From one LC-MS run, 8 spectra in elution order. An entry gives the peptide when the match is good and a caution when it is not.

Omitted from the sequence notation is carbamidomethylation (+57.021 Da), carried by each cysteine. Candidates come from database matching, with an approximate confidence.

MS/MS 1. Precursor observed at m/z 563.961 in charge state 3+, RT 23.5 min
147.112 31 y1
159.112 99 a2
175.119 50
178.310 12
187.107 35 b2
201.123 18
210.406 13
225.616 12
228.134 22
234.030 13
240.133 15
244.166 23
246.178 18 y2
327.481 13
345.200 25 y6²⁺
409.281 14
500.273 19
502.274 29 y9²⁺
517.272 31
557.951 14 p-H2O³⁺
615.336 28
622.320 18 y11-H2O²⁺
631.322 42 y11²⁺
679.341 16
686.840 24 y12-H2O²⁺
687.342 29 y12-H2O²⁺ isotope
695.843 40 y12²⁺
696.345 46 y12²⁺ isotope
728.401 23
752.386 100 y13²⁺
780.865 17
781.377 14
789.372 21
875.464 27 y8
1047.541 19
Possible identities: {"SVIEEEKADSRAEVK": "98%"}
Formula: C70H120N20O28
Observed mass: 1688.861 Da

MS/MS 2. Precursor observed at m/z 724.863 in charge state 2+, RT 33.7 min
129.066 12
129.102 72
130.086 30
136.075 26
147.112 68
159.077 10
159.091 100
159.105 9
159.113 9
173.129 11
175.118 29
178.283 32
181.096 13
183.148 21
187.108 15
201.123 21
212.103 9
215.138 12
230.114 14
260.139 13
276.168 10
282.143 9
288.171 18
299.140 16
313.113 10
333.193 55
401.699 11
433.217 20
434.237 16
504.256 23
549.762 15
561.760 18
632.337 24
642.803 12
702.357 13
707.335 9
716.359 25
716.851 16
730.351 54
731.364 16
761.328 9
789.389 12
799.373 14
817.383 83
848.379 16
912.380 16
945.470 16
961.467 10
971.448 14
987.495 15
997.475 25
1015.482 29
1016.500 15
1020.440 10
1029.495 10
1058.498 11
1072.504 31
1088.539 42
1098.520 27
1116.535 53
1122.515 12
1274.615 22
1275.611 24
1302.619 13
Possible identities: unidentified
Observed mass: 1447.711 Da

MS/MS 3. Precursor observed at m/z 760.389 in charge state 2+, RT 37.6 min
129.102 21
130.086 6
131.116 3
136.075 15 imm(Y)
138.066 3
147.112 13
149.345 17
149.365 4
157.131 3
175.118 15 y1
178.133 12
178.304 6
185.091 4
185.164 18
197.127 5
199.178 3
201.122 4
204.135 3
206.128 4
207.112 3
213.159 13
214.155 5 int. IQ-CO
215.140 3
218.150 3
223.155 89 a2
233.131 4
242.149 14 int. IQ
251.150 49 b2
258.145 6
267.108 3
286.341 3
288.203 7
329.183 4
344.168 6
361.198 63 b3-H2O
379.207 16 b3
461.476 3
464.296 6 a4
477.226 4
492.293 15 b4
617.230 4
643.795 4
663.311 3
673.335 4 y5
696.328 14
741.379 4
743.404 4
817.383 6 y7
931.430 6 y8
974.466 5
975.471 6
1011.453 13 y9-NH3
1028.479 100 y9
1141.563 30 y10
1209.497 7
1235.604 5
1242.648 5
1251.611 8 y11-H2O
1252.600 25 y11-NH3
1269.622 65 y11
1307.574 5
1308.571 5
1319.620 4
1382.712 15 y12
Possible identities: {"HIQLPNGSFSYTR": "99%"}
Formula: C68H102N20O20
Observed mass: 1518.763 Da

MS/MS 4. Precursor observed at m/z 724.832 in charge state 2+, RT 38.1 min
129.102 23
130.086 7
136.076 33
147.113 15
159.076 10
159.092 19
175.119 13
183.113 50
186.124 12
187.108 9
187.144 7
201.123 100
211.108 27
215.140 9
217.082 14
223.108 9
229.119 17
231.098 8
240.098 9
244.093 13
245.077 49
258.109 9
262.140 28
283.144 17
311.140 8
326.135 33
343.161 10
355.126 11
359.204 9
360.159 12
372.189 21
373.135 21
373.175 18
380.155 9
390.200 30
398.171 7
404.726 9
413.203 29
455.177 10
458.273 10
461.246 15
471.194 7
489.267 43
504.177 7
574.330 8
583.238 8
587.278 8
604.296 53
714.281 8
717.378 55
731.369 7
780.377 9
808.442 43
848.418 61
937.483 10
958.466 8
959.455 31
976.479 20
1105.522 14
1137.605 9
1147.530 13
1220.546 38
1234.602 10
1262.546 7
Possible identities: no peptide assigned
Observed mass: 1447.649 Da

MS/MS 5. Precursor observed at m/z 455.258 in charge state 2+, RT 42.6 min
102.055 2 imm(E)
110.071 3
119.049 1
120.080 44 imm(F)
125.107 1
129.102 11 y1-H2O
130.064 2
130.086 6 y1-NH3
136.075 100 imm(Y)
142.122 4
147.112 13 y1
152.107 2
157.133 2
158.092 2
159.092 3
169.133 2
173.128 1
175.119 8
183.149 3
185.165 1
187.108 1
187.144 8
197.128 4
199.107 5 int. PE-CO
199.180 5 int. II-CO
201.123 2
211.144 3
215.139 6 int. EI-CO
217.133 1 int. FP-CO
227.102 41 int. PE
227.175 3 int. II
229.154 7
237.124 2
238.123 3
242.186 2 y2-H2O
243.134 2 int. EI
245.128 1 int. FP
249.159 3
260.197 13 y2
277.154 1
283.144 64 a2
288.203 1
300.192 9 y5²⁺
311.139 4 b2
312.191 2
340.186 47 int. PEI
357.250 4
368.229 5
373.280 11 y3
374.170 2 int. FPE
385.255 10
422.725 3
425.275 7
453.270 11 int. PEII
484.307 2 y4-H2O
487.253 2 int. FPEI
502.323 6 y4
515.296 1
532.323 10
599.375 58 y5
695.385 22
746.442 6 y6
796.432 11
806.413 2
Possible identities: {"YFPEIIK": "95%"}
Formula: C46H68N8O11
Observed mass: 908.501 Da

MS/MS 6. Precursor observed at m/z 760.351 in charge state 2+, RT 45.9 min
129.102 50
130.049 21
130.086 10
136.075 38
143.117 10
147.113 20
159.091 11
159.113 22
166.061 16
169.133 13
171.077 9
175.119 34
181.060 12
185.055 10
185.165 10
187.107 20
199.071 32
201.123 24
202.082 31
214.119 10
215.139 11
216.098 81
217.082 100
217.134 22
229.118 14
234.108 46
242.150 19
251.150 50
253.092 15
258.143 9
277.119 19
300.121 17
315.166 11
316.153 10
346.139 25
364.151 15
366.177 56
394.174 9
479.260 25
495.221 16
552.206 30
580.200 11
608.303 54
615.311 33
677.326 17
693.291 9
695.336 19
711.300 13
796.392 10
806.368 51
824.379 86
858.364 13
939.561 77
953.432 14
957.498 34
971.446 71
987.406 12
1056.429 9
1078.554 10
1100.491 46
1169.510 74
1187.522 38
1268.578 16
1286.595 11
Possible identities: not identified
Observed mass: 1518.687 Da

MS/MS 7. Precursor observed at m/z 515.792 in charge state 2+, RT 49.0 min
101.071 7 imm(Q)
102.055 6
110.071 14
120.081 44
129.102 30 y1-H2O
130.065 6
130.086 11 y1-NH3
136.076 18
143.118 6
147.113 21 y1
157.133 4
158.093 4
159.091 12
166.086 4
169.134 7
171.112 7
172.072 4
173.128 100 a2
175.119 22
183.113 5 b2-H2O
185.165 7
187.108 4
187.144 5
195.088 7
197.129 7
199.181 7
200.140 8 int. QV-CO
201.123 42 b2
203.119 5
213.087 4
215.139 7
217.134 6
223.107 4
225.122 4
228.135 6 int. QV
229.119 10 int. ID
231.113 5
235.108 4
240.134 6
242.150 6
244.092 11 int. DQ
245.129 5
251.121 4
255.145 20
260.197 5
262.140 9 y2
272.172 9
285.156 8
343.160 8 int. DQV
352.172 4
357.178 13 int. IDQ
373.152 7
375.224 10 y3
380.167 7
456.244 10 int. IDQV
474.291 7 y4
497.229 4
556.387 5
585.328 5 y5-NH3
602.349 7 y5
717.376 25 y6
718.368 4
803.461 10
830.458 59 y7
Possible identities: {"SIIDQVLDK": "99%"}
Formula: C45H79N11O16
Observed mass: 1029.569 Da

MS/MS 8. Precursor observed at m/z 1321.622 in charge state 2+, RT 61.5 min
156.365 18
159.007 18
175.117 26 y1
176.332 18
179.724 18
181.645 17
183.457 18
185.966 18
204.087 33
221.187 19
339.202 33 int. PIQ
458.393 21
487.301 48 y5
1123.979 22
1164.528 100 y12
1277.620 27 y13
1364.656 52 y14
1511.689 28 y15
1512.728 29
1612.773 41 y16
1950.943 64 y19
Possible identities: {"ENGIDYPIQTFSIGMEGSTDVAAAR": "90%"}
Formula: C113H176N30O41S
Observed mass: 2641.229 Da

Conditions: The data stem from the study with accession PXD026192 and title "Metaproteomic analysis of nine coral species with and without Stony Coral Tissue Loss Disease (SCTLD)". Conditions of this sample: organism: Dichocoenia stokesii; material: coral nubbin (tissue with skeleton). For digestion, trypsin was used. Tandem mass spectra were obtained on Orbitrap Fusion Lumos.